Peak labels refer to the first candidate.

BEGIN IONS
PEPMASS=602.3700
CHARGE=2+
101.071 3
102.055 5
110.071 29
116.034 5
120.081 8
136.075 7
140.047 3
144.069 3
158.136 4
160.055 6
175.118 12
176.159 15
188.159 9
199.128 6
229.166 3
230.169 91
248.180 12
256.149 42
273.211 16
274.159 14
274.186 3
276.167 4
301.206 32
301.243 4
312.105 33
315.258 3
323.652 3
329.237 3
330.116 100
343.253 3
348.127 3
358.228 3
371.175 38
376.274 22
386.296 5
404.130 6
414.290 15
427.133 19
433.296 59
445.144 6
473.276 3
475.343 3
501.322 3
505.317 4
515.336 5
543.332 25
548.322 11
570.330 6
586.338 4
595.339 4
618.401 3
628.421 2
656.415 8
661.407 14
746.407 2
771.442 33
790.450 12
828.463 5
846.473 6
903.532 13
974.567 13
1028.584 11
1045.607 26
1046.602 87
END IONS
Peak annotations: y1 376.274 | y2 433.296 | y3 548.322 | y4 661.407 | y5 790.450 | y6 903.532 | b1 301.206 | b2 414.290 | b3 543.332 | b4 656.415 | b5 771.442 | b6 828.463 | a1 273.211 | a2 386.296 | a3 515.336 | a4 628.421 | immonium E 102.055 | intact tag 230.169
Candidate peptides:
#1 [TMT6plex]-ALELDGK[TMT6plex]	almost certain
Mods: a TMT 6/10/11-plex tag on the N-terminus and a TMT 6/10/11-plex tag on K7
Formula: C48[13C]8H96N10[15N]2O16
Precursor mass error: -1.8 ppm
Share of listed intensity explained: 39%
Backbone bonds with an ion: 6 of 6
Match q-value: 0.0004
Order taken from the database: none

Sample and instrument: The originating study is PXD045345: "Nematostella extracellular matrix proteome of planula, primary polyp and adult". The sample under study is from Nematostella vectensis. Proteins were digested with trypsin. The experiment used Q Exactive as its mass spectrometer.